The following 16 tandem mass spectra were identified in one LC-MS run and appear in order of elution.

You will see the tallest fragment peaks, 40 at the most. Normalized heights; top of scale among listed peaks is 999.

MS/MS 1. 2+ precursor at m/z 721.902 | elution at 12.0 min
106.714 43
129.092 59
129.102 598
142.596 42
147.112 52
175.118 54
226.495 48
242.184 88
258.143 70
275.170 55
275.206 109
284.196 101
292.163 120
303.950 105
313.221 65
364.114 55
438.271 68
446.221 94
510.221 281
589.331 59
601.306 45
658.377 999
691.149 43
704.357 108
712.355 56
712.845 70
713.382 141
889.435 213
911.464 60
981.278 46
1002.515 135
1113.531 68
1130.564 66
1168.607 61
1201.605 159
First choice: LKAQLGQDEGKQK
Estimated confidence: almost certain
Also possible: n/a
Modified residues: none; Formula: C61H107N19O21; Intensity explained: 45%; Bond coverage: 8 of 12; Organism: Mus musculus; Residues whose order the peaks leave open: L1-K2, G6-Q7, E9-K11
Peak assignments:
| m/z | ion |
|---|---|
| 147.112 | y(1) |
| 275.170 | y(2) |
| 589.331 | y(5) |
| 704.357 | y(6) |
| 889.435 | y(8) |
| 1002.515 | y(9) |
| 1130.564 | y(10) |
| 1201.605 | y(11) |
| 601.306 | y(11)^2 |
| 242.184 | b(2) |
| 313.221 | b(3) |
| 1168.607 | b(11) |
| 129.102 | y(1)-H2O |
| 258.143 | y(2)-NH3 |
| 1113.531 | y(10)-NH3 |
| 713.382 | p-NH3^2 |

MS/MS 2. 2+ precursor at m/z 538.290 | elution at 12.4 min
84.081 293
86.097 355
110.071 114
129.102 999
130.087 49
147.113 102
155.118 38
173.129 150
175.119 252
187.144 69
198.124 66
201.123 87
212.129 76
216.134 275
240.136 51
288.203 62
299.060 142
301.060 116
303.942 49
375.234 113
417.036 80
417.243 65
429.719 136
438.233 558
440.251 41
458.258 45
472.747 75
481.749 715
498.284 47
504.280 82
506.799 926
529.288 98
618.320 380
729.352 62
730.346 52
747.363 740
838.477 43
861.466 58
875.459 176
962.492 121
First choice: LSKENESLR
Estimated confidence: almost certain
Also possible: n/a
Modified residues: none; Formula: C44H78N14O17; Intensity explained: 61%; Bond coverage: 8 of 8; Organism: Mus musculus; Residues whose order the peaks leave open: none
Peak assignments:
| m/z | ion |
|---|---|
| 175.119 | y(1) |
| 288.203 | y(2) |
| 375.234 | y(3) |
| 504.280 | y(4) |
| 618.320 | y(5) |
| 747.363 | y(6) |
| 875.459 | y(7) |
| 438.233 | y(7)^2 |
| 962.492 | y(8) |
| 481.749 | y(8)^2 |
| 201.123 | b(2) |
| 458.258 | b(4) |
| 729.352 | y(6)-H2O |
| 429.719 | y(7)-NH3^2 |
| 472.747 | y(8)-H2O^2 |
| 440.251 | b(4)-H2O |
| 173.129 | a(2) |
| 529.288 | p-H2O^2 |
| 198.124 | internal SK-H2O |
| 216.134 | internal SK |
| 84.081 | K-NH3 immonium |
| 86.097 | L/I immonium |

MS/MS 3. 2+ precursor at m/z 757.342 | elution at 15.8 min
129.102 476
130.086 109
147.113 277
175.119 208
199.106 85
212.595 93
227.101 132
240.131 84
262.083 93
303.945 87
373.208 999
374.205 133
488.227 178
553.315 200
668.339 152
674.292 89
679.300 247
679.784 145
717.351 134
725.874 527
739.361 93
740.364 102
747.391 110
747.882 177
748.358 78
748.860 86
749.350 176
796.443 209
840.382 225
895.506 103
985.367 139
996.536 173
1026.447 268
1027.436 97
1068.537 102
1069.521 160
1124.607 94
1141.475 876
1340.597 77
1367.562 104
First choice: GVPGREEDADDPEK
Estimated confidence: highly likely
Also possible: n/a
Modified residues: none; Formula: C61H96N18O27; Intensity explained: 51%; Bond coverage: 5 of 13; Organism: Mus musculus; Residues whose order the peaks leave open: G1-V2, P3-D8, A9-D10, P12-E13
Peak assignments:
| m/z | ion |
|---|---|
| 147.113 | y(1) |
| 373.208 | y(3) |
| 488.227 | y(4) |
| 674.292 | y(6) |
| 679.300 | y(12)^2 |
| 840.382 | b(8) |
| 1026.447 | b(10) |
| 1141.475 | b(11) |
| 1367.562 | b(13) |
| 130.086 | y(1)-NH3 |
| 129.102 | a(2) |
| 199.106 | internal PE-CO |
| 227.101 | internal PE |

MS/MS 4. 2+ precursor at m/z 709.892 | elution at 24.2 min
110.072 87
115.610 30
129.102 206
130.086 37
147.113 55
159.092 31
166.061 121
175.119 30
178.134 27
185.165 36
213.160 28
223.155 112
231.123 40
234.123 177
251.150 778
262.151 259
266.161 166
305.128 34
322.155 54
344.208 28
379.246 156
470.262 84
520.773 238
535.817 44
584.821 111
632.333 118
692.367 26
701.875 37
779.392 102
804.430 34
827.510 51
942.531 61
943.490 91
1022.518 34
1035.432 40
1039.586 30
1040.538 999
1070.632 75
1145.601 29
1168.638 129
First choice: LHKPPVDVGVDSR
Estimated confidence: almost certain
Also possible: n/a
Modified residues: none; Formula: C62H103N19O19; Intensity explained: 69%; Bond coverage: 6 of 12; Organism: Mus musculus; Residues whose order the peaks leave open: L1-H2, P5-D7, V8-D11
Peak assignments:
| m/z | ion |
|---|---|
| 175.119 | y(1) |
| 262.151 | y(2) |
| 632.333 | y(6) |
| 943.490 | y(9) |
| 1040.538 | y(10) |
| 520.773 | y(10)^2 |
| 1168.638 | y(11) |
| 584.821 | y(11)^2 |
| 251.150 | b(2) |
| 379.246 | b(3) |
| 1022.518 | y(10)-H2O |
| 223.155 | a(2) |
| 266.161 | internal HK |
| 110.072 | H immonium |

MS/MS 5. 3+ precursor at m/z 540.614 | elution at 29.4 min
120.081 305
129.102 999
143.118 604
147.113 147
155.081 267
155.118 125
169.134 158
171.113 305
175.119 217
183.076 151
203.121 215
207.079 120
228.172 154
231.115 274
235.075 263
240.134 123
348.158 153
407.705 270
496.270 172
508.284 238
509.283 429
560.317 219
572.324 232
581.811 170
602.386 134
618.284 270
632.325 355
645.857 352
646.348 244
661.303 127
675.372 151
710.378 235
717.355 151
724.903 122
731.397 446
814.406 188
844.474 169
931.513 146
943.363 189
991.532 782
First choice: EAEFQRQEWIRK
Estimated confidence: almost certain
Also possible: n/a
Modified residues: none; Formula: C72H110N22O21; Intensity explained: 23%; Bond coverage: 4 of 11; Organism: Mus musculus; Residues whose order the peaks leave open: E1-A2, Q5-R11
Peak assignments:
| m/z | ion |
|---|---|
| 147.113 | y(1) |
| 572.324 | y(8)^2 |
| 645.857 | y(9)^2 |
| 710.378 | y(10)^2 |
| 129.102 | y(1)-H2O |
| 183.076 | b(2)-H2O |
| 120.081 | F immonium |

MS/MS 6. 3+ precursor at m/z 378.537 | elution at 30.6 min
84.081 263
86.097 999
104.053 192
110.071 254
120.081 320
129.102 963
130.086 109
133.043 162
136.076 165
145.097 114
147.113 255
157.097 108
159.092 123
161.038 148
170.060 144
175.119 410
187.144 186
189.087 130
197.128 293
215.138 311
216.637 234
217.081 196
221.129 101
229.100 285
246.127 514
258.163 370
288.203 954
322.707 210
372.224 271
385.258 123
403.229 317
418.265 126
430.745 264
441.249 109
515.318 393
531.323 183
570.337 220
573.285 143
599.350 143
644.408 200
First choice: C[+57.0215]ISELKDIR
Estimated confidence: almost certain
Also possible: n/a
Modified residues: carbamidomethylation on C1; Formula: C47H84N14O16S; Intensity explained: 41%; Bond coverage: 6 of 8; Organism: Mus musculus; Residues whose order the peaks leave open: C1-I2, S3-E4
Peak assignments:
| m/z | ion |
|---|---|
| 175.119 | y(1) |
| 288.203 | y(2) |
| 403.229 | y(3) |
| 531.323 | y(4) |
| 644.408 | y(5) |
| 322.707 | y(5)^2 |
| 430.745 | y(7)^2 |
| 133.043 | a(1) |
| 246.127 | a(2) |
| 84.081 | K-NH3 immonium |
| 86.097 | L/I immonium |

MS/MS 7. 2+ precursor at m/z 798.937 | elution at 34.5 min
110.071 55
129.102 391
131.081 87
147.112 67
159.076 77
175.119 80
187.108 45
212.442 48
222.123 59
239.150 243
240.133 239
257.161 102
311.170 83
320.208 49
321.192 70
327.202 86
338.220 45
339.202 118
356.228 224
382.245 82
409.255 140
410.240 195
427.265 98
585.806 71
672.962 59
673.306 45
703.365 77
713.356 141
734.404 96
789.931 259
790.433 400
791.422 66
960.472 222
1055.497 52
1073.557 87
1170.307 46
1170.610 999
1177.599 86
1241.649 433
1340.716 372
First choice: QKVAPLGAELQESAR
Estimated confidence: almost certain
Also possible: n/a
Modified residues: none; Formula: C68H117N21O23; Intensity explained: 74%; Bond coverage: 7 of 14; Organism: Mus musculus; Residues whose order the peaks leave open: Q1-K2, G7-E9, L10-A14
Peak assignments:
| m/z | ion |
|---|---|
| 175.119 | y(1) |
| 703.365 | y(6) |
| 960.472 | y(9) |
| 1073.557 | y(10) |
| 1170.610 | y(11) |
| 585.806 | y(11)^2 |
| 1241.649 | y(12) |
| 1340.716 | y(13) |
| 257.161 | b(2) |
| 356.228 | b(3) |
| 427.265 | b(4) |
| 239.150 | b(2)-H2O |
| 240.133 | b(2)-NH3 |
| 338.220 | b(3)-H2O |
| 339.202 | b(3)-NH3 |
| 409.255 | b(4)-H2O |
| 410.240 | b(4)-NH3 |
| 789.931 | p-H2O^2 |
| 131.081 | internal SA-CO |
| 159.076 | internal SA |
| 790.433 | p-H2O^2 13C |

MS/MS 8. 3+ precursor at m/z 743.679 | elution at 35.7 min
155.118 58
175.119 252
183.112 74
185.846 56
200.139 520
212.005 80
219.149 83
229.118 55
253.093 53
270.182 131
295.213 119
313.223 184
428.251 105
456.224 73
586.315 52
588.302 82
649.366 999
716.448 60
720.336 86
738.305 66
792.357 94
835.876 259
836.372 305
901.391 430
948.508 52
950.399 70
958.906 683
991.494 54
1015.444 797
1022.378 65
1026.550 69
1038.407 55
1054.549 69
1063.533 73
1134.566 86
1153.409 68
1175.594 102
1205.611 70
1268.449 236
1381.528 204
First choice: AKIDMSSNNGC[+57.0215]MRDPTLYR
Estimated confidence: highly likely
Also possible: n/a
Modified residues: carbamidomethylation on C11; Formula: C90H149N29O31S3; Intensity explained: 70%; Bond coverage: 7 of 18; Organism: Mus musculus; Residues whose order the peaks leave open: A1-K2, S7-D14, P15-Y18
Peak assignments:
| m/z | ion |
|---|---|
| 175.119 | y(1) |
| 649.366 | y(5) |
| 792.357 | y(13)^2 |
| 835.876 | y(14)^2 |
| 901.391 | y(15)^2 |
| 958.906 | y(16)^2 |
| 1015.444 | y(17)^2 |
| 200.139 | b(2) |
| 313.223 | b(3) |
| 428.251 | b(4) |
| 950.399 | y(16)-NH3^2 |
| 183.112 | b(2)-NH3 |
| 295.213 | b(3)-H2O |
| 229.118 | internal ID |
| 836.372 | y(14)^2 13C |

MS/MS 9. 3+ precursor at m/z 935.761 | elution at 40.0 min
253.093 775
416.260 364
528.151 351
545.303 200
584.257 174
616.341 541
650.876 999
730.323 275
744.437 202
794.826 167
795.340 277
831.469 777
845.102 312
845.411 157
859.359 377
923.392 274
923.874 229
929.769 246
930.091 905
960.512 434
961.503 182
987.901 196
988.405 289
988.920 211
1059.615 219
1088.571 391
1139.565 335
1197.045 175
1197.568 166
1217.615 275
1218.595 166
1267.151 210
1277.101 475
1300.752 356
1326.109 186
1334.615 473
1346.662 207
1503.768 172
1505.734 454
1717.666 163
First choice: HDC[+57.0215]DLLREQYEEEQESKAELQR
Estimated confidence: almost certain
Also possible: n/a
Modified residues: carbamidomethylation on C3; Formula: C115H181N35O45S; Intensity explained: 65%; Bond coverage: 13 of 21; Organism: Mus musculus; Residues whose order the peaks leave open: C3-D4, L5-Q9, Y10-E11, L20-R22
Peak assignments:
| m/z | ion |
|---|---|
| 416.260 | y(3) |
| 545.303 | y(4) |
| 616.341 | y(5) |
| 744.437 | y(6) |
| 831.469 | y(7) |
| 960.512 | y(8) |
| 1088.571 | y(9) |
| 1217.615 | y(10) |
| 1346.662 | y(11) |
| 1139.565 | y(18)^2 |
| 1277.101 | y(20)^2 |
| 1334.615 | y(21)^2 |
| 253.093 | b(2) |
| 528.151 | b(4) |
| 584.257 | b(9)^2 |
| 730.323 | b(11)^2 |
| 859.359 | b(13)^2 |
| 923.392 | b(14)^2 |
| 987.901 | b(15)^2 |
| 1326.109 | y(21)-NH3^2 |
| 929.769 | p-H2O^3 |
| 930.091 | p-NH3^3 |
| 988.405 | b(15)^2 13C |

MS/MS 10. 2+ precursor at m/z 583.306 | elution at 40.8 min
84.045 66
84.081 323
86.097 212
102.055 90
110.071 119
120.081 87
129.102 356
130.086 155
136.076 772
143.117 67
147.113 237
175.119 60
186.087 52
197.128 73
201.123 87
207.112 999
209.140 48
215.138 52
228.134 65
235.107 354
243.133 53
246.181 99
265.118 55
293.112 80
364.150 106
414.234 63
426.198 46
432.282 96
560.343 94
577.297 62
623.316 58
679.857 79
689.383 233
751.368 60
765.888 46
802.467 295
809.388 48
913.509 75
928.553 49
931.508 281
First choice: AYELEQSVVK
Estimated confidence: almost certain
Also possible: n/a
Modified residues: none; Formula: C52H84N12O18; Intensity explained: 81%; Bond coverage: 7 of 9; Organism: Mus musculus; Residues whose order the peaks leave open: A1-Y2, S7-V8
Peak assignments:
| m/z | ion |
|---|---|
| 147.113 | y(1) |
| 246.181 | y(2) |
| 432.282 | y(4) |
| 560.343 | y(5) |
| 689.383 | y(6) |
| 802.467 | y(7) |
| 931.508 | y(8) |
| 235.107 | b(2) |
| 364.150 | b(3) |
| 129.102 | y(1)-H2O |
| 130.086 | y(1)-NH3 |
| 207.112 | a(2) |
| 215.138 | internal EL-CO |
| 243.133 | internal EL |
| 265.118 | internal YE-CO |
| 293.112 | internal YE |
| 414.234 | internal QSVV |
| 84.045 | E-H2O immonium |
| 84.081 | K-NH3 immonium |
| 86.097 | L/I immonium |
| 102.055 | E immonium |
| 136.076 | Y immonium |

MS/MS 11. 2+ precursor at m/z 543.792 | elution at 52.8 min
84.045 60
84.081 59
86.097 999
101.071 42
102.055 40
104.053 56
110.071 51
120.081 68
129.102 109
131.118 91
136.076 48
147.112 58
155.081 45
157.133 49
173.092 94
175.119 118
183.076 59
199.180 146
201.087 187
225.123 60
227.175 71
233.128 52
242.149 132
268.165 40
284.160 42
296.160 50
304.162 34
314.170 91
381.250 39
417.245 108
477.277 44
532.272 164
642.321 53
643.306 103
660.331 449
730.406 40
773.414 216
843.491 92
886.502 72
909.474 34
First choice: EALIQDLER
Estimated confidence: almost certain
Also possible: n/a
Modified residues: none; Formula: C46H79N13O17; Intensity explained: 75%; Bond coverage: 7 of 8; Organism: Mus musculus; Residues whose order the peaks leave open: E1-A2
Peak assignments:
| m/z | ion |
|---|---|
| 175.119 | y(1) |
| 304.162 | y(2) |
| 417.245 | y(3) |
| 532.272 | y(4) |
| 660.331 | y(5) |
| 773.414 | y(6) |
| 886.502 | y(7) |
| 201.087 | b(2) |
| 314.170 | b(3) |
| 642.321 | y(5)-H2O |
| 643.306 | y(5)-NH3 |
| 183.076 | b(2)-H2O |
| 296.160 | b(3)-H2O |
| 102.055 | a(1) |
| 173.092 | a(2) |
| 199.180 | internal LI-CO |
| 227.175 | internal LI |
| 242.149 | internal IQ |
| 84.045 | E-H2O immonium |
| 86.097 | L/I immonium |
| 101.071 | Q immonium |

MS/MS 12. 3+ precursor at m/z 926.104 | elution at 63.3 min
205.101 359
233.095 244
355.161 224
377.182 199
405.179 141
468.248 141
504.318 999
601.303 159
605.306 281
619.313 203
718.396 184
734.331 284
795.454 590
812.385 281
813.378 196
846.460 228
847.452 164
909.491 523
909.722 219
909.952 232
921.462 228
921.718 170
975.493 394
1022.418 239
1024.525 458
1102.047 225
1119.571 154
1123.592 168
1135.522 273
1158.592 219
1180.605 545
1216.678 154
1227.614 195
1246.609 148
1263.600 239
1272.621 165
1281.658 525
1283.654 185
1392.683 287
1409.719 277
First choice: MTPSGYTLDQC[+57.0215]IQTGVDNPGHPFIK
Estimated confidence: highly likely
Also possible: n/a
Modified residues: carbamidomethylation on C11; Formula: C121H186N32O39S2; Intensity explained: 52%; Bond coverage: 9 of 24; Organism: Mus musculus; Residues whose order the peaks leave open: M1-T2, P3-I12, P19-H21, P22-K25
Peak assignments:
| m/z | ion |
|---|---|
| 504.318 | y(4) |
| 795.454 | y(7) |
| 909.491 | y(8) |
| 1024.525 | y(9) |
| 1123.592 | y(10) |
| 1180.605 | y(11) |
| 1281.658 | y(12) |
| 1409.719 | y(13) |
| 1272.621 | y(23)^2 |
| 233.095 | b(2) |
| 1392.683 | y(13)-NH3 |
| 1263.600 | y(23)-H2O^2 |
| 205.101 | a(2) |
| 405.179 | internal PSGY |
| 619.313 | internal PSGYTL |

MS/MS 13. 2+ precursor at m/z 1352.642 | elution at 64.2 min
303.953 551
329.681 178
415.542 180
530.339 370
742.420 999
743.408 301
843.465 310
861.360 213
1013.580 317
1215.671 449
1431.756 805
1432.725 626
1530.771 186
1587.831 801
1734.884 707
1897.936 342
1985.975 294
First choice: STEEC[+57.0215]LSYFGVSETTGLTPDQVKR
Estimated confidence: highly likely
Also possible: n/a
Modified residues: carbamidomethylation on C5; Formula: C115H182N30O43S; Intensity explained: 67%; Bond coverage: 9 of 23; Organism: Mus musculus; Residues whose order the peaks leave open: S1-S7, G10-V11, S12-E13, G16-L17, P19-D20, Q21-R24
Peak assignments:
| m/z | ion |
|---|---|
| 530.339 | y(4) |
| 742.420 | y(6) |
| 843.465 | y(7) |
| 1013.580 | y(9) |
| 1215.671 | y(11) |
| 1431.756 | y(13) |
| 1587.831 | y(15) |
| 1734.884 | y(16) |
| 1897.936 | y(17) |

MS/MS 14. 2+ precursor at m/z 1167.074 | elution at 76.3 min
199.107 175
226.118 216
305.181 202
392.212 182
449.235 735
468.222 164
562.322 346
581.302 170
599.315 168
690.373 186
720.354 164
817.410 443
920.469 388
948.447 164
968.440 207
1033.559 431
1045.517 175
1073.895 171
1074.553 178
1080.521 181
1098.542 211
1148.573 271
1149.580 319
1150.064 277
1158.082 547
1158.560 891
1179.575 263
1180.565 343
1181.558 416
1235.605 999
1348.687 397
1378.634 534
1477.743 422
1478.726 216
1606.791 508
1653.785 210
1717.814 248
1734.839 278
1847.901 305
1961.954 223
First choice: ENKNLQEEISDLTEQLGSTGK
Estimated confidence: almost certain
Also possible: n/a
Modified residues: none; Formula: C96H161N27O40; Intensity explained: 71%; Bond coverage: 16 of 20; Organism: Mus musculus; Residues whose order the peaks leave open: E1-N2, T13-E14, T19-K21
Peak assignments:
| m/z | ion |
|---|---|
| 305.181 | y(3) |
| 392.212 | y(4) |
| 449.235 | y(5) |
| 562.322 | y(6) |
| 690.373 | y(7) |
| 920.469 | y(9) |
| 1033.559 | y(10) |
| 1148.573 | y(11) |
| 1235.605 | y(12) |
| 1348.687 | y(13) |
| 1477.743 | y(14) |
| 1606.791 | y(15) |
| 1734.839 | y(16) |
| 1847.901 | y(17) |
| 1961.954 | y(18) |
| 1045.517 | y(19)^2 |
| 599.315 | b(5) |
| 1098.542 | b(9) |
| 1717.814 | y(16)-NH3 |
| 468.222 | b(4)-H2O |
| 581.302 | b(5)-H2O |
| 968.440 | b(8)-NH3 |
| 1080.521 | b(9)-H2O |
| 1158.082 | p-H2O^2 |
| 1158.560 | p-NH3^2 |
| 1149.580 | y(11) 13C |
Probably co-isolated: AEPTPSPQFPFADMPPPDTYK, charge 2, m/z 1167.05; its peaks: y(6) 720.354, y(7) 817.410, y(8) 948.447, y(12) 1378.634

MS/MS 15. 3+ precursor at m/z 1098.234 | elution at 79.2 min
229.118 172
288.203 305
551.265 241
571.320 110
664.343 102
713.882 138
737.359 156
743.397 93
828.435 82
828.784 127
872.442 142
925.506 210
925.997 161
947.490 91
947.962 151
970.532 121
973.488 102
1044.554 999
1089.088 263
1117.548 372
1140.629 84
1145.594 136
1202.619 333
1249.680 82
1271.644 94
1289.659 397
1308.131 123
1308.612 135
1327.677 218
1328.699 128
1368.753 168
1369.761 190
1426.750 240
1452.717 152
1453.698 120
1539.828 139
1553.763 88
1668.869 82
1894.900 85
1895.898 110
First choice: RLADTSVETGSPIVLEATYSGTPPISVSWMK
Estimated confidence: almost certain
Also possible: n/a
Modified residues: none; Formula: C146H234N36O48S; Intensity explained: 62%; Bond coverage: 17 of 30; Organism: Mus musculus; Residues whose order the peaks leave open: R1-V7, G10-S11, P12-I13, P24-I25, S26-V27, S28-K31
Peak assignments:
| m/z | ion |
|---|---|
| 551.265 | y(4) |
| 737.359 | y(6) |
| 947.490 | y(8) |
| 1044.554 | y(9) |
| 1145.594 | y(10) |
| 1202.619 | y(11) |
| 1289.659 | y(12) |
| 1452.717 | y(13) |
| 1553.763 | y(14) |
| 743.397 | b(7) |
| 872.442 | b(8) |
| 973.488 | b(9) |
| 1117.548 | b(11) |
| 1327.677 | b(13) |
| 664.343 | b(13)^2 |
| 1426.750 | b(14) |
| 713.882 | b(14)^2 |
| 1539.828 | b(15) |
| 1668.869 | b(16) |
| 1271.644 | y(12)-H2O |
| 229.118 | internal VE |

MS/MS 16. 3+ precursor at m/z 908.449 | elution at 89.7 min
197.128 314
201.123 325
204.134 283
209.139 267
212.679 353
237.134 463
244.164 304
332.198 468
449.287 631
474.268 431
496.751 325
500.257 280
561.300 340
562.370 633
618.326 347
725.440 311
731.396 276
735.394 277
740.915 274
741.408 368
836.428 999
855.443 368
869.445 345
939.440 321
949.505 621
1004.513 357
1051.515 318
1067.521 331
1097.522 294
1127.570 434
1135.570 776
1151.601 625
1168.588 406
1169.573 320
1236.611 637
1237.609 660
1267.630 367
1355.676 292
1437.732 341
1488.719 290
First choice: HVLVLYNC[+57.0215]QLDMTGEISFQAANAK isolated at M+1
Estimated confidence: highly likely
Also possible: n/a
Modified residues: carbamidomethylation on C8; Formula: C119H188N32O37S2; Intensity explained: 50%; Bond coverage: 13 of 23; Residues whose order the peaks leave open: H1-V2, L3-V4, N7-C8, L10-D11, G14-E15, S17-Q19, N22-K24
Peak assignments:
| m/z | ion |
|---|---|
| 332.198 | y(3) |
| 474.268 | y(5) |
| 836.428 | y(8) |
| 949.505 | y(9) |
| 1135.570 | y(11) |
| 1236.611 | y(12) |
| 237.134 | b(2) |
| 449.287 | b(4) |
| 562.370 | b(5) |
| 725.440 | b(6) |
| 500.257 | b(8)^2 |
| 1127.570 | b(9) |
| 1355.676 | b(11) |
| 201.123 | y(2)-NH3 |
| 209.139 | a(2) |
| 1237.609 | y(12) 13C |

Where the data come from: The material is from Mus musculus. The study examines brain proteome changes in a creatine transporter (Slc6a8) knockout mouse model of creatine transporter deficiency and the effect of intranasal dodecyl creatine ester treatment. Label-free proteomics was done on cortex, hippocampus, cerebellum, brain stem and muscle from wild-type, vehicle-treated knockout and treated knockout mice (8 per group). This run set holds vehicle-treated knockout and wild-type mice. Digested with trypsin. Peptides were fragmented with HCD and the spectra were recorded on Q Exactive HF.